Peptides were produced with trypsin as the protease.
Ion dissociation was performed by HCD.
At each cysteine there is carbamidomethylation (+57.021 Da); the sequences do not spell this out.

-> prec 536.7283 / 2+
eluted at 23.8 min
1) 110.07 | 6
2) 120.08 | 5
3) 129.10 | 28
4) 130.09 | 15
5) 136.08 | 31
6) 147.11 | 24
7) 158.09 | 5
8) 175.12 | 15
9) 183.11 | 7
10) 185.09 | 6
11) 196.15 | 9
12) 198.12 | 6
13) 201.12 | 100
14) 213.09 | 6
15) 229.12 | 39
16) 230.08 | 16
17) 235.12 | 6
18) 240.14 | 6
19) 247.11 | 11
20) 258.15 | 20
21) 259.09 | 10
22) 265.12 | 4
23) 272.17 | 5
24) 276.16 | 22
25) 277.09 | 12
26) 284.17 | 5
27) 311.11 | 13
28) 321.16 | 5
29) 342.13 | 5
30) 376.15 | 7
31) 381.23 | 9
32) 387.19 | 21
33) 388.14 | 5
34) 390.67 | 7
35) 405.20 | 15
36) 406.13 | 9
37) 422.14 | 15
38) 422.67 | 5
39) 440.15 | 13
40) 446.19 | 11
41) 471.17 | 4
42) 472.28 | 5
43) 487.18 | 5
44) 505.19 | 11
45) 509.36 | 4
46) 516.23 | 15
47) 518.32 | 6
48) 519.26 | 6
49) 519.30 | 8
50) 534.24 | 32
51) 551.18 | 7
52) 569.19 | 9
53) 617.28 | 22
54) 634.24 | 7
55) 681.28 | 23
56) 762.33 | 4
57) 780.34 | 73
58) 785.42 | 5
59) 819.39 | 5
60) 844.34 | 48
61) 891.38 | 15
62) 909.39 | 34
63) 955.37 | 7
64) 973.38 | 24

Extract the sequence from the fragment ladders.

The precursor sits at m/z 536.7283 with charge 2+, so the neutral mass is 1071.442 Da.

y ladder (C-terminus first), start = water + proton (19.018):
y1 147.11: +128.09 = K
y2 276.16: +129.05 = E
y3 405.20: +129.04 = E
y4 534.24: +129.04 = E
y5 681.28: +147.04 = M(+15.99)
y6 844.34: +163.06 = Y
y7 973.38: +129.04 = E
Last y ion to MH+: 99.07 = V

The peptide matched here is VEYM(+15.99)EEEK; its mass is calculated as 1071.443 Da.

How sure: secure
Peak identities: 147.11 = y1 | 276.16 = y2 | 405.20 = y3 | 534.24 = y4 | 681.28 = y5 | 844.34 = y6 | 422.67 = y6^2 | 973.38 = y7 | 229.12 = b2 | 129.10 = y1-H2O | 130.09 = y1-NH3 | 258.15 = y2-H2O | 387.19 = y3-H2O | 516.23 = y4-H2O | 617.28 = y5-CH4SO | 780.34 = y6-CH4SO | 390.67 = y6-CH4SO^2 | 909.39 = y7-CH4SO | 955.37 = y7-H2O | 201.12 = a2 | 259.09 = int(EE) | 277.09 = int(M(+15.99)E) | 311.11 = int(YM(+15.99)) | 388.14 = int(EEE) | 406.13 = int(M(+15.99)EE) | 422.14 = int(EYM(+15.99)-H2O) | 440.15 = int(EYM(+15.99)) | 569.19 = int(EYM(+15.99)E) | 136.08 = Y immonium